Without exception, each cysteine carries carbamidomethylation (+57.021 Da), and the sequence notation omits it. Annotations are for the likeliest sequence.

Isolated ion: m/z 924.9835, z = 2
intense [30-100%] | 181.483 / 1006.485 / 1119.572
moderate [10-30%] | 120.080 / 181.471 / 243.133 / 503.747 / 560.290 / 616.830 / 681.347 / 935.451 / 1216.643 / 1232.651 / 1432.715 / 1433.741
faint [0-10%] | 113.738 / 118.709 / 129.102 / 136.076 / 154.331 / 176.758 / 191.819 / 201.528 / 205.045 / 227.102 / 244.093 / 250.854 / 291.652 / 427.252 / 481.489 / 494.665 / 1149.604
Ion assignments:
935.451	b(8)
1006.485	b(9) +A
503.747	b(9)^2+
1119.572	b(10) +L
560.290	b(10)^2+
1232.651	b(11) +L
616.830	b(11)^2+
681.347	b(12)^2+ +E
1432.715	b(13) +A
243.133	internal-LE
244.093	internal-QD
120.080	immonium F
Suggested sequence: KFESQDTVALLEAILDG (0.90)
PTMs: none
Molecular formula: C82H133N19O29
Calculated monoisotopic mass: 1847.9517 Da
Precursor mass error: +0.4 ppm
Cleavages seen: 6 of 16
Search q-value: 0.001
Protein match: DNA-dependent protein kinase catalytic subunit (PRKDC, P78527)
Location: 1000-1016
Observed mass: 1847.952 Da

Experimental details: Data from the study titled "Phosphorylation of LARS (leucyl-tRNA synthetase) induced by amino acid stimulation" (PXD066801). The sample derives from Homo sapiens. Sample details: strain: HEK293T; material: cells; genotype: overexpression of FLAG-tagged LARS; extract: anti-FLAG affinity purification, in-gel digest of LARS band. Proteolysis was carried out with trypsin. MS used: Orbitrap Eclipse.